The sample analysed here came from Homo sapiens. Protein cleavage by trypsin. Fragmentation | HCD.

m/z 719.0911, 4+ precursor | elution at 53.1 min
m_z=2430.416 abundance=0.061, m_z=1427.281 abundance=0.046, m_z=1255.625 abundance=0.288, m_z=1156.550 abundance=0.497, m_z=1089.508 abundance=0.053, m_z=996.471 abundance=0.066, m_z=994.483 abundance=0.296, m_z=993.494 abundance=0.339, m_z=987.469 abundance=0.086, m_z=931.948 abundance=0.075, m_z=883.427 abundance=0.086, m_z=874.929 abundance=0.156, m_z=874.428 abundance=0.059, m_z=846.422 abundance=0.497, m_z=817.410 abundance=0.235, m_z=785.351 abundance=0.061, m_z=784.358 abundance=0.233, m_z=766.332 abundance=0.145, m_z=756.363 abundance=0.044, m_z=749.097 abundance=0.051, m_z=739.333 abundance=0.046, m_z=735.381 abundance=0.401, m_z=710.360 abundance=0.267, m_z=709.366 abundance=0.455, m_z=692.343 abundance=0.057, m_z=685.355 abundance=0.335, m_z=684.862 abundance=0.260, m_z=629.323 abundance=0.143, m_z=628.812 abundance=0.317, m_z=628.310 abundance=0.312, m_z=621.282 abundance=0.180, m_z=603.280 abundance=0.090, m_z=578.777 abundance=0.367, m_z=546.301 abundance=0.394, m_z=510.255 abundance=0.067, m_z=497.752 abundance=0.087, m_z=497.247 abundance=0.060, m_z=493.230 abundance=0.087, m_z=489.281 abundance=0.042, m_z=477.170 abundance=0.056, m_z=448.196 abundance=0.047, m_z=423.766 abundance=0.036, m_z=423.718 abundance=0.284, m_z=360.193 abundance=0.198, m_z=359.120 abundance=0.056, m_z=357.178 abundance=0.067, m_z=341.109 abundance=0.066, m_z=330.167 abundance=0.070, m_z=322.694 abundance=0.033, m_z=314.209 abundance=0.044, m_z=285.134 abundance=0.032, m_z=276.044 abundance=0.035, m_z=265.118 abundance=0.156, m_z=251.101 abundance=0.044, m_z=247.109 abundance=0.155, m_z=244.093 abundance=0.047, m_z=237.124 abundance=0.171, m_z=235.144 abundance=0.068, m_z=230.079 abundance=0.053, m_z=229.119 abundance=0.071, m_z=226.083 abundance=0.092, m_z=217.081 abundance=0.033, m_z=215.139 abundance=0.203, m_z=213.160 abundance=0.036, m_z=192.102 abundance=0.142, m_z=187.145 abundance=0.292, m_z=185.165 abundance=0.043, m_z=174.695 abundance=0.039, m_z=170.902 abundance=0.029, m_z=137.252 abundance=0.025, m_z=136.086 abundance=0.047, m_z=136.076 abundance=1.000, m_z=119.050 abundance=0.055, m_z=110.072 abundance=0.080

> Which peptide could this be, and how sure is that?
YTLDQYVENDYTIVYFHYGLNSR, probability 0.99

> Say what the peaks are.
136.076: Y immonium, 846.422: y7+, 1156.550: y9+, 709.366: y6+, 735.381: y12++, 546.301: y5+, 578.777: y9++, 993.494: y8+, 628.812: y10++ iso1, 628.310: y10++, 187.145: int TL-CO, 1255.625: y10+, 423.718: y7++, 684.862: y11++, 784.358: b6+, 215.139: int TL, 360.193: b3-H2O+, 621.282: b5+, 237.124: a2+, 265.118: b2+, 247.109: b2-H2O+, 766.332: b6-H2O+, 603.280: b5-H2O+, 493.230: b4+, 883.427: b7+, 987.469: y16-NH3++, 110.072: H immonium, 229.119: int LD, 330.167: int TLD, 357.178: int LDQ, 341.109: int END-H2O, 497.247: y8++, 874.428: y14++, 692.343: y6-NH3+, 359.120: int END, 230.079: int ND, 244.093: int DQ, 448.196: int YFH, 756.363: a6+, 314.209: int TIV, 185.165: int IV-CO, 489.281: y4+, 213.160: int IV, 285.134: int FH

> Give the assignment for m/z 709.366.
Assignment for m/z 709.366: y6+, i.e. the last 6 residues (YGLNSR), charge 1+.

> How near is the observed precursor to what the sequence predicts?
The theoretical value, m/z 719.0909, yields a relative error of +0.3 ppm.

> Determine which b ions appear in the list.
b2, b4, b5, b6 and b7.

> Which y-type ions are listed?
y4, y5, y6, y7, y8, y9, y10, y11, y12 and y14.